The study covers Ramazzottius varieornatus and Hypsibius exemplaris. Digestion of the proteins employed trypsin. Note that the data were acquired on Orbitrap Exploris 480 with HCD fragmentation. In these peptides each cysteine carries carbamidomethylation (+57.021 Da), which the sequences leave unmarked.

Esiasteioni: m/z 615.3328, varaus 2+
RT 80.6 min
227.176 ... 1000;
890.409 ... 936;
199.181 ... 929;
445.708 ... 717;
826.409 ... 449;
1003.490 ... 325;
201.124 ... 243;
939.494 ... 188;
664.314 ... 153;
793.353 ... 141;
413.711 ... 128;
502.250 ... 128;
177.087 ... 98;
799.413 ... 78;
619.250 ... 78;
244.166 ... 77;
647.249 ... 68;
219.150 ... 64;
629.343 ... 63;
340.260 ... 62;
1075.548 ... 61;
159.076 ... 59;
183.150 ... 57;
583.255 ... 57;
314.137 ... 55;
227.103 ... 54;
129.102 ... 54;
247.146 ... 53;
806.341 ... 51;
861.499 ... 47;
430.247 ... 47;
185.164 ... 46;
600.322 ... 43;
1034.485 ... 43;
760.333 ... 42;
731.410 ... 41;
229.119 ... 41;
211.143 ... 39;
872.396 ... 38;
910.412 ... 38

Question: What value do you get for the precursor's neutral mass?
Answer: 1228.651 Da, which is the difference m/z − 1.00728 multiplied by 2.

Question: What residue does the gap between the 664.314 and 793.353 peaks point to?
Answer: Gap of 129.039 observed, consistent with residue mass 129.043 for glutamate (E).

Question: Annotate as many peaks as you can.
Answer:
y_1-H2O: 129.10
internal LP-CO: 183.15
a_2: 199.18
internal LP: 211.14
internal PE: 227.10
b_2: 227.18
y_2: 244.17
internal PES: 314.14
b_3: 340.26
y_7-CH4SO 2+: 413.71
y_3: 430.25
y_7 2+: 445.71
y_8 2+: 502.25
internal PESM(ox)W: 647.25
y_5: 664.31
y_6: 793.35
y_7-CH4SO: 826.41
y_7-H2O: 872.40
y_7: 890.41
y_8-CH4SO: 939.49
y_8: 1003.49

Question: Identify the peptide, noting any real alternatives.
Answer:
1. IILPESM(ox)WPK [0.99]